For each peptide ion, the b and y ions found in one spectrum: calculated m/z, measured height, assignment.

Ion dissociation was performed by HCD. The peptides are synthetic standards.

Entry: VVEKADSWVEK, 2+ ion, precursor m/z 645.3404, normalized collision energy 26
mz: 147.1128, int: 35 "y1"
mz: 199.1441, int: 18 "b2"
mz: 276.1554, int: 26 "y2"
mz: 546.2720, int: 65 "y9^2"
mz: 648.3351, int: 100 "y5"
mz: 834.3992, int: 58 "y7"
mz: 962.4942, int: 35 "y8"
mz: 1014.5255, int: 24 "b9"
mz: 1091.5367, int: 81 "y9"

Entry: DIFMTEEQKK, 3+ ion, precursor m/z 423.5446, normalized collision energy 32
mz: 147.1128, int: 37 "y1"
mz: 229.1183, int: 16 "b2"
mz: 275.2078, int: 14 "y2"
mz: 381.7032, int: 13 "y6^2"
mz: 403.2664, int: 10 "y3"
mz: 447.2235, int: 18 "y7^2"
mz: 520.7577, int: 14 "y8^2"
mz: 532.3090, int: 16 "y4"
mz: 661.3515, int: 20 "y5"
mz: 762.3992, int: 100 "y6"
mz: 893.4397, int: 22 "y7"

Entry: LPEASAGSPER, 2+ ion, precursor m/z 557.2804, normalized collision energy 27
mz: 175.1190, int: 6 "y1"
mz: 211.1441, int: 9 "b2"
mz: 340.1867, int: 9 "b3"
mz: 401.2143, int: 4 "y3"
mz: 411.2238, int: 6 "b4"
mz: 452.2120, int: 2 "y9^2"
mz: 488.2463, int: 3 "y4"
mz: 498.2558, int: 4 "b5"
mz: 500.7383, int: 100 "y10^2"
mz: 545.2678, int: 19 "y5"
mz: 569.2930, int: 4 "b6"
mz: 616.3049, int: 13 "y6"
mz: 703.3369, int: 16 "y7"
mz: 713.3464, int: 2 "b8"
mz: 774.3741, int: 17 "y8"
mz: 903.4166, int: 15 "y9"
mz: 1000.4694, int: 5 "y10"

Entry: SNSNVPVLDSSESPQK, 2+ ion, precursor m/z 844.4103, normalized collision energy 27
mz: 147.1128, int: 1 "y1"
mz: 202.0822, int: 7 "b2"
mz: 289.1143, int: 2 "b3"
mz: 372.2242, int: 4 "y3"
mz: 403.1572, int: 10 "b4"
mz: 439.1985, int: 1 "y8^2"
mz: 459.2562, int: 4 "y4"
mz: 502.2256, int: 27 "b5"
mz: 588.2988, int: 1 "y5"
mz: 593.8011, int: 8 "y11^2"
mz: 599.2784, int: 1 "b6"
mz: 643.3353, int: 1 "y12^2"
mz: 675.3308, int: 2 "y6"
mz: 698.3468, int: 1 "b7"
mz: 743.8728, int: 1 "y14^2"
mz: 762.3629, int: 4 "y7"
mz: 811.4308, int: 1 "b8"
mz: 877.3898, int: 6 "y8"
mz: 926.4578, int: 1 "b9"
mz: 990.4738, int: 8 "y9"
mz: 1089.5422, int: 3 "y10"
mz: 1186.5950, int: 100 "y11"
mz: 1285.6635, int: 3 "y12"
mz: 1399.7063, int: 2 "y13"
mz: 1486.7384, int: 1 "y14"

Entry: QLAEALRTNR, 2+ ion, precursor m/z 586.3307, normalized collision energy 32
mz: 175.1190, int: 100 "y1"
mz: 242.1499, int: 28 "b2"
mz: 289.1619, int: 15 "y2"
mz: 313.1870, int: 19 "b3"
mz: 365.7196, int: 68 "y6^2"
mz: 390.2096, int: 32 "y3"
mz: 430.2408, int: 12 "y7^2"
mz: 465.7594, int: 22 "y8^2"
mz: 499.2749, int: 18 "b9^2"
mz: 626.3508, int: 13 "b6"
mz: 730.4318, int: 18 "y6"
mz: 859.4744, int: 15 "y7"
mz: 930.5115, int: 26 "y8"
mz: 997.5425, int: 46 "b9"

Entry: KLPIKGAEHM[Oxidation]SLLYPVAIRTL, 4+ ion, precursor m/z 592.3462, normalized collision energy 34
mz: 132.1019, int: 6 "y1"
mz: 233.1496, int: 1 "y2"
mz: 242.1863, int: 11 "b2"
mz: 251.6710, int: 1 "y4^2"
mz: 287.1896, int: 1 "y5^2"
mz: 339.2391, int: 3 "b3"
mz: 374.5427, int: 1 "b10^3"
mz: 385.2502, int: 49 "y7^2"
mz: 389.2507, int: 6 "y3"
mz: 403.5534, int: 7 "b11^3"
mz: 441.2481, int: 5 "b12^3"
mz: 452.3231, int: 2 "b4"
mz: 466.7818, int: 5 "y8^2"
mz: 478.9427, int: 2 "b13^3"
mz: 487.7927, int: 1 "b9^2"
mz: 502.3347, int: 17 "y4"
mz: 533.2972, int: 1 "b14^3"
mz: 561.3104, int: 4 "b10^2"
mz: 573.3719, int: 100 "y5"
mz: 580.4181, int: 1 "b5"
mz: 596.3222, int: 6 "y16^3"
mz: 604.8264, int: 14 "b11^2"
mz: 661.3685, int: 27 "b12^2"
mz: 672.4403, int: 37 "y6"
mz: 717.9105, int: 40 "b13^2"
mz: 769.4930, int: 62 "y7"
mz: 799.4421, int: 18 "b14^2"
mz: 932.5564, int: 4 "y8"
mz: 974.5782, int: 1 "b9"
mz: 1045.6405, int: 1 "y9"

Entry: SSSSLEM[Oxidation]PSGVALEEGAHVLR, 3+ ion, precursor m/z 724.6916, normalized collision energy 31
mz: 175.0713, int: 12 "b2"
mz: 175.1190, int: 10 "y1"
mz: 262.1034, int: 1 "b3"
mz: 262.6688, int: 2 "y4^2"
mz: 288.2030, int: 7 "y2"
mz: 326.6981, int: 3 "y6^2"
mz: 349.1354, int: 4 "b4"
mz: 387.2714, int: 5 "y3"
mz: 455.7407, int: 4 "y8^2"
mz: 462.2195, int: 3 "b5"
mz: 512.2827, int: 3 "y9^2"
mz: 524.3303, int: 9 "y4"
mz: 547.8013, int: 8 "y10^2"
mz: 591.2620, int: 3 "b6"
mz: 595.3674, int: 4 "y5"
mz: 597.3355, int: 3 "y11^2"
mz: 625.8462, int: 7 "y12^2"
mz: 652.3889, int: 20 "y6"
mz: 669.3622, int: 9 "y13^2"
mz: 717.8886, int: 100 "y14^2"
mz: 738.2974, int: 4 "b7"
mz: 781.4315, int: 20 "y7"
mz: 791.4063, int: 24 "y15^2"
mz: 855.9276, int: 8 "y16^2"
mz: 910.4741, int: 26 "y8"
mz: 912.4697, int: 7 "y17^2"
mz: 955.9857, int: 4 "y18^2"
mz: 999.5016, int: 3 "y19^2"
mz: 1023.5582, int: 17 "y9"
mz: 1094.5953, int: 27 "y10"
mz: 1193.6637, int: 2 "y11"
mz: 1250.6852, int: 8 "y12"
mz: 1337.7172, int: 4 "y13"
mz: 1434.7699, int: 15 "y14"

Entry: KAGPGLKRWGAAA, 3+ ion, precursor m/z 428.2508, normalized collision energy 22
mz: 161.0921, int: 14 "y2"
mz: 200.1394, int: 2 "b2"
mz: 232.1292, int: 1 "y3"
mz: 257.1608, int: 1 "b3"
mz: 262.6632, int: 1 "b6^2"
mz: 289.1506, int: 1 "y4"
mz: 380.2166, int: 3 "y7^2"
mz: 404.7612, int: 4 "b8^2"
mz: 411.2350, int: 4 "b5"
mz: 475.2299, int: 1 "y5"
mz: 513.7958, int: 6 "y10^2"
mz: 524.3191, int: 3 "b6"
mz: 526.3116, int: 3 "b10^2"
mz: 542.3065, int: 33 "y11^2"
mz: 561.8302, int: 24 "b11^2"
mz: 577.8251, int: 100 "y12^2"
mz: 597.3488, int: 34 "b12^2"
mz: 631.3311, int: 3 "y6"
mz: 759.4260, int: 2 "y7"

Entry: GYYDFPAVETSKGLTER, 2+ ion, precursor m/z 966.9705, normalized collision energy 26
mz: 175.1190, int: 8 "y1"
mz: 221.0921, int: 9 "b2"
mz: 384.1554, int: 5 "b3"
mz: 405.2092, int: 3 "y3"
mz: 499.1823, int: 28 "b4"
mz: 575.3148, int: 10 "y5"
mz: 644.3488, int: 68 "y12^2"
mz: 646.2507, int: 22 "b5"
mz: 703.4097, int: 2 "y6"
mz: 717.8830, int: 54 "y13^2"
mz: 775.3965, int: 20 "y14^2"
mz: 790.4418, int: 3 "y7"
mz: 856.9282, int: 23 "y15^2"
mz: 891.4894, int: 17 "y8"
mz: 913.4091, int: 8 "b8"
mz: 1020.5320, int: 32 "y9"
mz: 1042.4517, int: 2 "b9"
mz: 1119.6005, int: 13 "y10"
mz: 1143.4993, int: 2 "b10"
mz: 1190.6376, int: 10 "y11"
mz: 1287.6903, int: 100 "y12"
mz: 1434.7587, int: 6 "y13"

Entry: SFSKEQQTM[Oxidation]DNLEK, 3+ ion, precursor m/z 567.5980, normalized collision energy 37
mz: 147.1128, int: 93 "y1"
mz: 235.1077, int: 100 "b2"
mz: 276.1554, int: 68 "y2"
mz: 322.1397, int: 11 "b3"
mz: 354.1716, int: 7 "b6^2"
mz: 383.1760, int: 3 "y6^2"
mz: 389.2395, int: 32 "y3"
mz: 433.6998, int: 5 "y7^2"
mz: 450.2347, int: 5 "b4"
mz: 497.7291, int: 3 "y8^2"
mz: 503.2824, int: 67 "y4"
mz: 579.2773, int: 23 "b5"
mz: 599.7559, int: 5 "b10^2"
mz: 618.3093, int: 75 "y5"
mz: 626.2797, int: 2 "y10^2"
mz: 690.3272, int: 18 "y11^2"
mz: 707.3359, int: 20 "b6"
mz: 713.3194, int: 2 "b12^2"
mz: 733.8432, int: 40 "y12^2"
mz: 765.3447, int: 55 "y6"
mz: 807.3774, int: 2 "y13^2"
mz: 835.3945, int: 7 "b7"
mz: 866.3924, int: 56 "y7"
mz: 936.4421, int: 3 "b8"
mz: 994.4510, int: 14 "y8"
mz: 1122.5095, int: 9 "y9"
mz: 1251.5521, int: 15 "y10"